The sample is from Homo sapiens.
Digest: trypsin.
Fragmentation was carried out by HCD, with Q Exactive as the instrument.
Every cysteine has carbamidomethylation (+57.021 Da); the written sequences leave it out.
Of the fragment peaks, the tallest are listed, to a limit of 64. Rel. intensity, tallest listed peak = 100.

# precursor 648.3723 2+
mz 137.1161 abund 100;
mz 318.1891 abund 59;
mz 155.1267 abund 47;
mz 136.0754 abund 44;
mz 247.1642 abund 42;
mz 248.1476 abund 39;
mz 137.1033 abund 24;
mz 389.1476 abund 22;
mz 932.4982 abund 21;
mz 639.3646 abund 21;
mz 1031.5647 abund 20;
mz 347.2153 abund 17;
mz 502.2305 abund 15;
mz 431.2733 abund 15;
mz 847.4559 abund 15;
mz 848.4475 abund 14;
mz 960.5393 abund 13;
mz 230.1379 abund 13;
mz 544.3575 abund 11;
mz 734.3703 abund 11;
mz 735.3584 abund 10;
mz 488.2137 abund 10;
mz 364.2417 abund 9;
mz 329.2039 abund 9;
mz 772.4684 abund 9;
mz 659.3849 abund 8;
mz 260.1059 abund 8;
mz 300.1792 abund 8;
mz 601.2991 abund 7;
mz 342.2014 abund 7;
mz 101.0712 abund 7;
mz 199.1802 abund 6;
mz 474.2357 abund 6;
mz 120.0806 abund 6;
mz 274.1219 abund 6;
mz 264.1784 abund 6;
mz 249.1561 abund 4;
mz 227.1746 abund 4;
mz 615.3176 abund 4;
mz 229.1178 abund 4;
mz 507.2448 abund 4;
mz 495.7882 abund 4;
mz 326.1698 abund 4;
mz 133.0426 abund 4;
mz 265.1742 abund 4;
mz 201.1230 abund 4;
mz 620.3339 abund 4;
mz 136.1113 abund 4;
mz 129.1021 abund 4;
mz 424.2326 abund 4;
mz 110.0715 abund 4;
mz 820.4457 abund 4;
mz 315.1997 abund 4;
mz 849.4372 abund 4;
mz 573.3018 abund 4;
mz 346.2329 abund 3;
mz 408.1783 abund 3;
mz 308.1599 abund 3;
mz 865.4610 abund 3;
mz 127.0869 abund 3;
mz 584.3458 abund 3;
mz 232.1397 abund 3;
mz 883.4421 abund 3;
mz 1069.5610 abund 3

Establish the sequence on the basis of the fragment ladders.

The precursor at m/z 648.3723, charge 2+, has a neutral mass of 1294.730 Da.

The y series is read from the C-terminus and starts from water plus a proton (19.018):
y1 155.1267: +136.1089 = K(+8.01)
y2 318.1891: +163.0624 = Y
y3 431.2733: +113.0842 = L/I
y4 544.3575: +113.0842 = L/I
y5 659.3849: +115.0274 = D
y6 772.4684: +113.0835 = L/I
y7 932.4982: +160.0298 = C(+57.02)
y8 1031.5647: +99.0665 = V
MH+ minus the last y ion: 264.17 = residues not identified by this step

Series: b; read from: N-terminus; start: a proton (1.007):
b(n) 265.1742: +264.1669 = residues not identified by this step
b(n) 364.2417: +99.0675 = V
b(n) 865.4610: +501.2193 = residues not identified by this step
Gap between the last b ion and the whole peptide (MH+, less water): 412.27 = residues not identified by this step

So far the sequence reads [264.1669 Da]VCLDLLYK[+8.0142], with masses in place of the unread parts. L is written for L/I.

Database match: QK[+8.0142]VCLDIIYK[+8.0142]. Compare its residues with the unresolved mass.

264.1669: QK[+8.0142], 264.168 by calculation
Calculated mass 1294.729 Da; observed 1294.730 Da.

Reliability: 99%
Annotation: 101.0712: a1, 133.0426: imm. C(cam), 136.0754: imm. Y, 137.1161: y1-H2O, 155.1267: y1, 199.1802: int. II-CO, 201.1230: int. LD-CO, 227.1746: int. II, 229.1178: int. LD, 247.1642: b2-H2O, 248.1476: b2-NH3, 260.1059: int. VC, 265.1742: b2, 274.1219: int. CL, 300.1792: y2-H2O, 318.1891: y2, 342.2014: int. LDI, 346.2329: b3-H2O, 347.2153: b3-NH3, 364.2417: b3, 389.1476: int. CLD, 424.2326: b7-H2O(2+), 431.2733: y3, 488.2137: int. VCLD, 502.2305: int. CLDI, 507.2448: b4-NH3, 544.3575: y4, 584.3458: y9(2+), 620.3339: b5-NH3, 639.3646: precursor-H2O(2+), 659.3849: y5, 734.3703: b6-H2O, 735.3584: b6-NH3, 772.4684: y6, 847.4559: b7-H2O, 848.4475: b7-NH3, 865.4610: b7, 932.4982: y7, 960.5393: b8-H2O, 1031.5647: y8